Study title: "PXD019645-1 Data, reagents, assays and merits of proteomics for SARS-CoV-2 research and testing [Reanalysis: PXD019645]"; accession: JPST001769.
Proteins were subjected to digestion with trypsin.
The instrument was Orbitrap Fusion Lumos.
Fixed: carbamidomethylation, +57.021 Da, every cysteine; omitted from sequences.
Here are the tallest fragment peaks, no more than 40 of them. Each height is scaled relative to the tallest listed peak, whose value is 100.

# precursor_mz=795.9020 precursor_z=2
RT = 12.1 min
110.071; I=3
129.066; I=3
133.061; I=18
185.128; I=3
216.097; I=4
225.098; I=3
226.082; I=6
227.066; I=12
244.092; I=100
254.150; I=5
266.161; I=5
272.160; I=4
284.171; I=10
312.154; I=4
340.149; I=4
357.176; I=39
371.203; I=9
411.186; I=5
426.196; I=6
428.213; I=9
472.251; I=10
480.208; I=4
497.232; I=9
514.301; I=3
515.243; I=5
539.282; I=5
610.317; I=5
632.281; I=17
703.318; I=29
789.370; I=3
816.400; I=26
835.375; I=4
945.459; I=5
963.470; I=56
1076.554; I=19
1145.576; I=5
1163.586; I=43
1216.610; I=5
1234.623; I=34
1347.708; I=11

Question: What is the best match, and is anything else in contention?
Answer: DQLASIFLACTSHK (confidence 99%)

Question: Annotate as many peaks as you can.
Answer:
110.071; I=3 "imm H"
129.066; I=3 "unknown"
133.061; I=18 "unknown"
185.128; I=3 "int(LA)"
216.097; I=4 "a2"
225.098; I=3 "int(SH)"
226.082; I=6 "b2-H2O"
227.066; I=12 "b2-NH3"
244.092; I=100 "b2"
254.150; I=5 "int(LAS-H2O)"
266.161; I=5 "y2-H2O"
272.160; I=4 "int(LAS)"
284.171; I=10 "y2"
312.154; I=4 "unknown"
340.149; I=4 "b3-NH3"
357.176; I=39 "b3"
371.203; I=9 "y3"
411.186; I=5 "b4-NH3"
426.196; I=6 "unknown"
428.213; I=9 "b4"
472.251; I=10 "y4"
480.208; I=4 "unknown"
497.232; I=9 "b5-H2O"
514.301; I=3 "unknown"
515.243; I=5 "b5"
539.282; I=5 "unknown"
610.317; I=5 "b6-H2O"
632.281; I=17 "y5"
703.318; I=29 "y6"
789.370; I=3 "unknown"
816.400; I=26 "y7"
835.375; I=4 "unknown"
945.459; I=5 "y8-H2O"
963.470; I=56 "y8"
1076.554; I=19 "y9"
1145.576; I=5 "y10-H2O"
1163.586; I=43 "y10"
1216.610; I=5 "y11-H2O"
1234.623; I=34 "y11"
1347.708; I=11 "y12"

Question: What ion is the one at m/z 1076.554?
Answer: Assignment for m/z 1076.554: y9, i.e. the last 9 residues (IFLACTSHK), charge 1+.

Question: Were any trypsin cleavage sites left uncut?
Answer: None present.

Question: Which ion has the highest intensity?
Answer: m/z 244.092 is b2: the first 2 residues (DQ), charge 1+.

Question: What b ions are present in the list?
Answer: b2, b3, b4 and b5.